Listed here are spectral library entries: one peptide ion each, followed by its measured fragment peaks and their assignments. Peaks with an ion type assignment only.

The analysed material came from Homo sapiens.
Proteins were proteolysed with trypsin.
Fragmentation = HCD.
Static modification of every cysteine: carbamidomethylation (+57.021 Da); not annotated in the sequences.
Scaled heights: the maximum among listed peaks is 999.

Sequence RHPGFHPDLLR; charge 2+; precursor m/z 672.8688
110.072: 335 Imm-H / 112.087: 133 Imm-R-NH3 / 157.109: 540 y1-H2O / 158.093: 46 y1-NH3 / 175.119: 709 y1 /
213.089: 40 PD internal / 235.119: 178 HP internal / 266.173: 46 a2 / 277.140: 254 b2-NH3 / 294.168: 186 b2 /
326.173: 33 PDL internal / 366.689: 32 b6++ / 401.287: 999 y3 / 472.728: 143 b8++ / 526.289: 204 y9++ /
529.267: 150 b9++ / 585.809: 239 b10++ / 594.817: 249 y10++ / 596.334: 36 y5-NH3 / 613.367: 153 y5 /
663.862: 141 precursor-H2O++ / 664.357: 711 precursor-NH3++ / 732.369: 197 b6 / 927.424: 37 b8-NH3 / 944.449: 595 b8 /
1051.570: 562 y9 / 1142.621: 36 a10 / 1170.616: 127 b10 / 1188.626: 288 y10
Confidence: 0.99